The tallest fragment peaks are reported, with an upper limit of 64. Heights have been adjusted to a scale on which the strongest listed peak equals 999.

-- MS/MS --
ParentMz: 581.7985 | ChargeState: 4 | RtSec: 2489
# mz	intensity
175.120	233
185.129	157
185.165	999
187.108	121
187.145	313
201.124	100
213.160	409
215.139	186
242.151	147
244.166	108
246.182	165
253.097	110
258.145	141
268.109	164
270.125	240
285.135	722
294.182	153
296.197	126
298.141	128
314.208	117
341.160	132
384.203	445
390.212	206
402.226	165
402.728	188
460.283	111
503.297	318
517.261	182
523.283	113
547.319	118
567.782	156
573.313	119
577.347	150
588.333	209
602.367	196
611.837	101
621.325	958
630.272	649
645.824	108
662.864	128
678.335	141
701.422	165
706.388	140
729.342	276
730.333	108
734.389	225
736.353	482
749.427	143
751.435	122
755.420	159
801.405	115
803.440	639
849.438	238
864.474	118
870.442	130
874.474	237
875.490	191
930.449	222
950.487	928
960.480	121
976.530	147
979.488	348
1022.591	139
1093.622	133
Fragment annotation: 246.182 y2, 285.135 b2, 384.203 b3, 547.319 y10++, 611.837 y11++, 630.272 b5, 729.342 b6, 734.389 y14++, 751.435 y6, 1022.591 y9, 1093.622 y10
Best match: FHVMDVQGSTEASAIKDYVVK [99%]
Calculated mass: 2323.1518 Da
Matched intensity: 20%
Backbone bonds with an ion: 10 of 20

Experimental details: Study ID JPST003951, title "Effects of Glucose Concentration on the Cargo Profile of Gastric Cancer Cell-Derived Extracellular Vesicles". Sample organism: Mus musculus. Sample details: strain: GAN-KP gastric cancer cells; material: extracellular vesicles from conditioned medium. Protein digestion was performed with trypsin. The measurements were made on Q Exactive.